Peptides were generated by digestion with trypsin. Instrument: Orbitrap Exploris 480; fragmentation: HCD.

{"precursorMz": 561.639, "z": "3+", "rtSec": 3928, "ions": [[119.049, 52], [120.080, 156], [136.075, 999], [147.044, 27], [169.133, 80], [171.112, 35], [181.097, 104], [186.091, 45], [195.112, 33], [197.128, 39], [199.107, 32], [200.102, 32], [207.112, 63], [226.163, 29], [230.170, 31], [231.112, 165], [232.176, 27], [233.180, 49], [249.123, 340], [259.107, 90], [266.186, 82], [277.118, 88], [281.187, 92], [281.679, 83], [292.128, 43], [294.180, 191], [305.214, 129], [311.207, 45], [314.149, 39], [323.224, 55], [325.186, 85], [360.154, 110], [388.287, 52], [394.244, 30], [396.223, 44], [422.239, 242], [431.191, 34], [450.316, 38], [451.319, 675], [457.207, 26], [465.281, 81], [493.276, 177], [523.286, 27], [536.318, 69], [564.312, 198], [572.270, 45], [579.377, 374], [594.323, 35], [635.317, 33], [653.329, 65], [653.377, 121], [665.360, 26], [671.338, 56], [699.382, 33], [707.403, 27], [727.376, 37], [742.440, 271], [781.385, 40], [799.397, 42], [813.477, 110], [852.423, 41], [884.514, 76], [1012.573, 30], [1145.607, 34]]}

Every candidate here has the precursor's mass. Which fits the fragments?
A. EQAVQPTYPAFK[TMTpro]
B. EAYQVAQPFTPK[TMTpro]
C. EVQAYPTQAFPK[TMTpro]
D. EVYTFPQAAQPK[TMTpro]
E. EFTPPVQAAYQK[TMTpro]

Option E: EFTPPVQAAYQK[TMTpro]. b and y ions matched in the spectrum: 4 for A, 2 for B, 2 for C, 2 for D and 12 for E.

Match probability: 0.99
Ion assignments:
y1 +K[TMTpro] 451.319
y1++ 226.163
y2 +Q 579.377
y3 +Y 742.440
y4 +A 813.477
y5 +A 884.514
y6 +Q 1012.573
y9++ +PPV 653.377
b2 +EF 277.118
b5 +TPP 572.270
b6 +V 671.338
b7 +Q 799.397
y2-NH3++ 281.679
b2-H2O 259.107
b3-H2O 360.154
b4-H2O 457.207
b6-H2O 653.329
b7-H2O 781.385
b8-H2O 852.423
a2 249.123
int(PV-CO) 169.133
int(TP-CO) 171.112
int(TP-H2O) 181.097
int(PP) 195.112
int(PV) 197.128
int(TP) 199.107
int(QA) 200.102
int(YQ) 292.128
int(PPV) 294.180
int(PVQ) 325.186
int(PVQA) 396.223
int(PPVQ) 422.239
int(PPVQA) 493.276
int(PPVQAA) 564.312
imm. F 120.080
imm. Y 136.075
tag ion 305.214